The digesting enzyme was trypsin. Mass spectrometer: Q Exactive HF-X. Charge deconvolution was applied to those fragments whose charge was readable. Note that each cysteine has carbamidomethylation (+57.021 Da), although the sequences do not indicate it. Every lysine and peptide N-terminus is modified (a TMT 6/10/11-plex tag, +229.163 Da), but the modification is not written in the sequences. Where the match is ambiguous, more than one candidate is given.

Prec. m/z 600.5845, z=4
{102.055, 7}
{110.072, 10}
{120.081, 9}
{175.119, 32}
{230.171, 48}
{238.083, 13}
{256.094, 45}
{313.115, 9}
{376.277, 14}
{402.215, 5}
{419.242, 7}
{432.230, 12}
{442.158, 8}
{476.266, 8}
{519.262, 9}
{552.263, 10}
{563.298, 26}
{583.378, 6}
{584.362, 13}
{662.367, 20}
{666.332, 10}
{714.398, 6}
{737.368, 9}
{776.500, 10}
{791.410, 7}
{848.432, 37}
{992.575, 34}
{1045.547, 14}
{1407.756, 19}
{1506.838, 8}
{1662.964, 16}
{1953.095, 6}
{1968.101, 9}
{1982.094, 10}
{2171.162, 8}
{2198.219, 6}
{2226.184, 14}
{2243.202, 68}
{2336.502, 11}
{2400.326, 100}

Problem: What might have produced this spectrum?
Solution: SDSFAPKTDSEKPFR
ID confidence: 0.99

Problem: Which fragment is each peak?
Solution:
* 175.119 = y1
* 419.242 = y3
* 776.500 = y4
* 992.575 = y6
* 1662.964 = y10
* 1968.101 = y13
* 432.230 = b2
* 519.262 = b3
* 666.332 = b4
* 737.368 = b5
* 1407.756 = b9
* 402.215 = y3-NH3
* 584.362 = internal-EKP
* 102.055 = imm E
* 120.081 = imm F
* 230.171 = tag ion

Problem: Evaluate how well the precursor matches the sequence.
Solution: The expected m/z is 600.5848, making the error -0.5 ppm.